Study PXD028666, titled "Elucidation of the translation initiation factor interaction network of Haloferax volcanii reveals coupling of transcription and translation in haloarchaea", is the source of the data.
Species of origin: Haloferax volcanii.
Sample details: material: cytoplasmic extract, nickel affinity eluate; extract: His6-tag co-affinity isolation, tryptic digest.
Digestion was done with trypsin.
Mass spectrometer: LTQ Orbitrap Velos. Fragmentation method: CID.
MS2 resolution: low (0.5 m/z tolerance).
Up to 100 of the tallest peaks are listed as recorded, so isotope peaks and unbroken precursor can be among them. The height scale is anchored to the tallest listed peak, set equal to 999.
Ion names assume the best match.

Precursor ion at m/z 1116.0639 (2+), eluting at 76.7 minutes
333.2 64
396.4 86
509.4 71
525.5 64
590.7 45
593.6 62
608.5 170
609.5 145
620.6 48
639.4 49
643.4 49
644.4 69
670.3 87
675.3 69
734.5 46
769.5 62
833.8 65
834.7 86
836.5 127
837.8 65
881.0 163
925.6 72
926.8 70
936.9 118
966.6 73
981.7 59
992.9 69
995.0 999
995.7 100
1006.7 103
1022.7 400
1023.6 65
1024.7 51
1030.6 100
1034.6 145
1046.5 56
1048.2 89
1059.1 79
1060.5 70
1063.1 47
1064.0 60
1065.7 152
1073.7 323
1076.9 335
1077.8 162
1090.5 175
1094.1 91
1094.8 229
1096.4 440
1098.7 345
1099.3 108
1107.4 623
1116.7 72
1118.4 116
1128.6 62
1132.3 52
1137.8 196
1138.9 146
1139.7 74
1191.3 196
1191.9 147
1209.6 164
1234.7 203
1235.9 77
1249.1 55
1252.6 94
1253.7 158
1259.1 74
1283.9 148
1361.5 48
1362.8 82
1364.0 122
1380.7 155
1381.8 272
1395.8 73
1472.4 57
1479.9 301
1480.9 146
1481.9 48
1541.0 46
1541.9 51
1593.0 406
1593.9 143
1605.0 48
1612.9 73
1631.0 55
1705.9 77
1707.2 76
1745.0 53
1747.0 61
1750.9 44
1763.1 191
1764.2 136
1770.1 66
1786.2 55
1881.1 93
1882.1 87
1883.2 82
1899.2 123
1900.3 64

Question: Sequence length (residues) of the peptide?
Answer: Length: 21 residues.

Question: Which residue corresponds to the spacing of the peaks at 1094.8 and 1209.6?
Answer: The match is aspartate (D): gap 114.8, residue mass 115.0.

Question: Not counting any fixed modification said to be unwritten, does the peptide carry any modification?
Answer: Nope.

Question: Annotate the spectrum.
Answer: 509.4 (b_5-NH3), 639.4 (b_6), 734.5 (b_7-H2O), 833.8 (b_8-H2O), 834.7 (b_8-NH3), 836.5 (y_8), 995.0 (y_19²⁺), 1022.7 (y_10), 1023.6 (y_10 13C), 1076.9 (b_10-H2O), 1094.8 (b_10), 1107.4 (parent-H2O²⁺), 1137.8 (y_11), 1138.9 (y_11 13C), 1191.9 (b_11-H2O), 1209.6 (b_11), 1234.7 (y_12-H2O), 1235.9 (y_12-H2O 13C), 1252.6 (y_12), 1362.8 (y_13-H2O), 1380.7 (y_13), 1395.8 (b_13), 1479.9 (y_14), 1480.9 (y_14 13C), 1541.0 (b_14-H2O), 1541.9 (b_14-NH3), 1593.0 (y_15), 1593.9 (y_15 13C), 1612.9 (b_15-NH3), 1705.9 (y_16), 1745.0 (y_17-H2O), 1763.1 (y_17), 1764.2 (y_17 13C), 1786.2 (b_17), 1881.1 (b_18-H2O), 1899.2 (b_18), 1900.3 (b_18 13C)

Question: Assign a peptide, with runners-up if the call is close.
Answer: ENPKGIIVQDDGEYAGVIGEK
Confidence in the match: very strong
Close rivals: none close

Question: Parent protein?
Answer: CBS domain-containing protein (FQA18_03875, A0A558GDP7), residues 30 to 50 (other genes whose proteins hold it: 1).

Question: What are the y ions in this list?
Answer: y8, y10, y11, y12, y13, y14, y15, y16, y17 and y19.

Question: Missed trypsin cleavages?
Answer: The sequence shows 1: after K4.

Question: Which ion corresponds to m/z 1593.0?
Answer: The annotation at m/z 1593.0 is y_15, which stands for the last 15 residues (IVQDDGEYAGVIGEK), charge 1+.